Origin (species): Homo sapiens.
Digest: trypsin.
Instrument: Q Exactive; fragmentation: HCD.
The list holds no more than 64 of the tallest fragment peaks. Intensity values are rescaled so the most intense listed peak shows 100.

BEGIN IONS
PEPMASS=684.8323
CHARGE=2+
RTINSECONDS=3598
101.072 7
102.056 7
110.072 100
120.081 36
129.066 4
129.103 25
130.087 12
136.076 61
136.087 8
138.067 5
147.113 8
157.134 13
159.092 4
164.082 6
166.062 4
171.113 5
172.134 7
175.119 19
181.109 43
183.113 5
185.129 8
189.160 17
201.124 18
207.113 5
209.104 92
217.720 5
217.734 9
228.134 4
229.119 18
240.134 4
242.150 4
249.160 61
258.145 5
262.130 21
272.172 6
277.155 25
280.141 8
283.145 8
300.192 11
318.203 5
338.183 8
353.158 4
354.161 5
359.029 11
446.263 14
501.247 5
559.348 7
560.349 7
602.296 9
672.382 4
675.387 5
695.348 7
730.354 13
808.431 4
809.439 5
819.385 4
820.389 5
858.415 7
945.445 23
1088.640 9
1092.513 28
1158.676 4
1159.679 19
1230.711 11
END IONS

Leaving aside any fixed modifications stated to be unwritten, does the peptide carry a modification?
None.

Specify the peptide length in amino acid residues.
Number of residues: 10.

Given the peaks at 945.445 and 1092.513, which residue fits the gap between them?
The difference is 147.068, which corresponds to phenylalanine (F), residue mass 147.068.

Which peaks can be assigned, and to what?
y1 (175.119) | y2 (338.183) | y3 (501.247) | y4 (602.296) | y5 (730.354) | y6 (858.415) | y7 (945.445) | y8 (1092.513) | b2 (277.155) | a2 (249.160) | immonium Q (101.072) | immonium F (120.081) | immonium Y (136.076)

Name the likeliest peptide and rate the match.
LYFSQQTYYR
Estimated confidence: 99%
Could also be: none found

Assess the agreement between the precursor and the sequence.
The error is -0.7 ppm relative to the theoretical m/z of 684.8328.

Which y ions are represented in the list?
y1, y2, y3, y4, y5, y6, y7 and y8.

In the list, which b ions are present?
b2.